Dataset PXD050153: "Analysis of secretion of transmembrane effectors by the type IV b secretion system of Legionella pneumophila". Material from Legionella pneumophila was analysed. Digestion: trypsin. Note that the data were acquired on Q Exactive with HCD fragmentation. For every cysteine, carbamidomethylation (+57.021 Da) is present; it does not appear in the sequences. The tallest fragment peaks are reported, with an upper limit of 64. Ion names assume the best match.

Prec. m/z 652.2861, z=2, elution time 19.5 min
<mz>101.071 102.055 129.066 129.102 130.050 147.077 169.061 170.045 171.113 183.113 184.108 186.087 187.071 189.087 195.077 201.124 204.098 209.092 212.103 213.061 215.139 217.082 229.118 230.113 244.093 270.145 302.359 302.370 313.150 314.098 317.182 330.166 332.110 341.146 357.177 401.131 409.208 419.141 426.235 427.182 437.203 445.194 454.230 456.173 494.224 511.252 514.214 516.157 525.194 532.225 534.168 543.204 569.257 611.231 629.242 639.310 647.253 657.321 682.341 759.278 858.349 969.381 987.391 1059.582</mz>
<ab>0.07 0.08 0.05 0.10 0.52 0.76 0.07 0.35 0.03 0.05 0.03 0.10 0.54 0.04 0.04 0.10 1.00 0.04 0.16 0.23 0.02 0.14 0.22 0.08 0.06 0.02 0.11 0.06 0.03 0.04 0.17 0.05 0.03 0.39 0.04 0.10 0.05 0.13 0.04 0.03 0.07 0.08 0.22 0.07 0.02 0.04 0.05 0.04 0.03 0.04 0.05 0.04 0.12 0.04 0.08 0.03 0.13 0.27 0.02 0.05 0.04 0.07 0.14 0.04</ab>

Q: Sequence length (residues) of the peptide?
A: Residue count: 12.

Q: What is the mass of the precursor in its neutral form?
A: Using (m/z − 1.00728) × 2, the mass is 1302.558 Da.

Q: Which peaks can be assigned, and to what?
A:
101.071 → immonium Q
129.066 → y1-H2O
130.050 → y1-NH3
147.077 → y1
171.113 → internal LG
184.108 → internal PN-CO
186.087 → y2-H2O
187.071 → y2-NH3
189.087 → internal DT-CO
201.124 → a2
204.098 → y2
212.103 → internal PN
217.082 → internal DT
229.118 → b2
244.093 → internal NQ[Deamidated]
314.098 → internal DTD-H2O
317.182 → y3
330.166 → b3
332.110 → internal DTD
341.146 → internal PNQ[Deamidated]
357.177 → internal NQ[Deamidated]L
419.141 → internal DTDS
427.182 → b4-H2O
445.194 → b4
454.230 → internal PNQ[Deamidated]L
456.173 → internal DPNQ[Deamidated]
511.252 → internal PNQ[Deamidated]LG
514.214 → b5-H2O
532.225 → b5
629.242 → b6-H2O
647.253 → b6
657.321 → y6
858.349 → b8
969.381 → b9-H2O
987.391 → b9

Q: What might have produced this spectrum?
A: LDTDSDPNQ[Deamidated]LGQ, probable; else LDTDSDPN[Deamidated]QLGQ, outside chance

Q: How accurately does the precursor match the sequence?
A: Error in ppm: +0.1 (calculated m/z 652.2861).

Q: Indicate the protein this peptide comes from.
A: Efflux RND transporter periplasmic adaptor subunit (O6C86_09745, A0A2S6FAU6), residues 409 to 420; number of other genes with the same peptide: 3.

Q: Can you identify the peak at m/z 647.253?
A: For m/z 647.253, the assignment is b6: the first 6 residues (LDTDSD), charge 1+.

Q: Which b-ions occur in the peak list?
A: b2, b3, b4, b5, b6, b8 and b9.